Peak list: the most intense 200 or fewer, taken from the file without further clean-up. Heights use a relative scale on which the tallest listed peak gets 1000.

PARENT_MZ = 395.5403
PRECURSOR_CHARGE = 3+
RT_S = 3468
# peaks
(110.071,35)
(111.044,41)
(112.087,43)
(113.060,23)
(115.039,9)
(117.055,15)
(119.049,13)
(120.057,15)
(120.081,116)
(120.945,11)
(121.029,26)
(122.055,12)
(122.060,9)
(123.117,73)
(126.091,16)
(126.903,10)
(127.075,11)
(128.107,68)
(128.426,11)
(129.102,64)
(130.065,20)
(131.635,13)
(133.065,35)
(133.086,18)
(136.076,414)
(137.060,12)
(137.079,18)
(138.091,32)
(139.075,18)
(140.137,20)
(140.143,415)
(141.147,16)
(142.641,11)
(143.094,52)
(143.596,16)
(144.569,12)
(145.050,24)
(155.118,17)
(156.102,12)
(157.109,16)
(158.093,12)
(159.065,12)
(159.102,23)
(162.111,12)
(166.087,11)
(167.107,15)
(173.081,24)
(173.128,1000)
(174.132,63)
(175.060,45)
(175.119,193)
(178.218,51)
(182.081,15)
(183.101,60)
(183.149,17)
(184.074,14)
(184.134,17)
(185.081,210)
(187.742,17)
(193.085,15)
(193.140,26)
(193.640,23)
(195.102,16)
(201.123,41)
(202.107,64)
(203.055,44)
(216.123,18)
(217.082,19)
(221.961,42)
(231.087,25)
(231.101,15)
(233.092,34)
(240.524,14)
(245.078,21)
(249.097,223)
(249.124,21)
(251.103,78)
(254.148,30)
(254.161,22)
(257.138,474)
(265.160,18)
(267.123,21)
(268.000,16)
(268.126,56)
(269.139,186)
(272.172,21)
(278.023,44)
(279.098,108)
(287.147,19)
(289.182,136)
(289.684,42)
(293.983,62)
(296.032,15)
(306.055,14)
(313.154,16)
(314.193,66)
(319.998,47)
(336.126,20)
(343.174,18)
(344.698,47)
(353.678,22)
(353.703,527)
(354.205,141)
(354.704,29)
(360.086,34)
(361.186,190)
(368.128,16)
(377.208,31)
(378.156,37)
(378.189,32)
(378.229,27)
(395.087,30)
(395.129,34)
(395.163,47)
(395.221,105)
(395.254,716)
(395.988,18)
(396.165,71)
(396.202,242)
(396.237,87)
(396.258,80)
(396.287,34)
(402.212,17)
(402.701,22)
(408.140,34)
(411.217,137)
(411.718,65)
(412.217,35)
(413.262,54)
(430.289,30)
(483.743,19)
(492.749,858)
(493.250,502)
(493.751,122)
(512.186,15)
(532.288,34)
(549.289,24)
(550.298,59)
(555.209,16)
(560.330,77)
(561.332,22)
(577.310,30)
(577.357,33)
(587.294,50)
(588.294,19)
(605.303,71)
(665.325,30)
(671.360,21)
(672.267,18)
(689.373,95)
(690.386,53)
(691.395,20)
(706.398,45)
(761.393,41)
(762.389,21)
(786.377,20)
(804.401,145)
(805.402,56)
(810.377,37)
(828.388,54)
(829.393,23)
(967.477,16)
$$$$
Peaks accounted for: 175.119 y1 +R | 430.289 y3 +VR | 577.357 y4 +F | 289.182 y4^2+ | 706.398 y5 +E | 353.703 y5^2+ | 411.217 y6^2+ +D | 492.749 y7^2+ +Y | 549.289 y8^2+ +I | 201.123 b2 +SI | 157.109 y1-H2O | 158.093 y1-NH3 | 314.193 y2-NH3 | 413.262 y3-NH3 | 560.330 y4-NH3 | 689.373 y5-NH3 | 344.698 y5-H2O^2+ | 804.401 y6-NH3 | 402.212 y6-H2O^2+ | 402.701 y6-NH3^2+ | 483.743 y7-H2O^2+ | 173.128 a2 | 217.082 internal-DE-CO | 245.078 internal-DE | 251.103 internal-YD-CO | 279.098 internal-YD | 408.140 internal-YDE | 532.288 internal-EFVR | 555.209 internal-YDEF | 112.087 Imm-R-NH3 | 120.081 Imm-F | 136.076 Imm-Y | 137.079 Imm-Y iso1 | 174.132 a2 iso1 | 289.684 y4^2+ iso1 | 354.205 y5^2+ iso1 | 354.704 y5^2+ iso2 | 411.718 y6^2+ iso1 | 412.217 y6^2+ iso2 | 493.250 y7^2+ iso1 | 493.751 y7^2+ iso2 | 561.332 y4-NH3 iso1 | 805.402 y6-NH3 iso1
Shortlist:
1) SIYDEFVRR	99%
Mods: none; Formula: C53H81N15O16; Matched intensity: 49%; Bond coverage: 7 of 8; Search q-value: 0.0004; Source protein: Aldehyde dehydrogenase 1A1 (ALDH1A1, P00352); Protein positions: 314-322

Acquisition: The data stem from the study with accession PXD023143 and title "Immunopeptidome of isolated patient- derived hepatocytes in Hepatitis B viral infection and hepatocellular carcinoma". The material is from Homo sapiens. Recorded for this sample: extract: HLA-I bound peptides (immunoprecipitation). Protease treatment was omitted before the peptides were measured. Acquired on Orbitrap Fusion Lumos with HCD.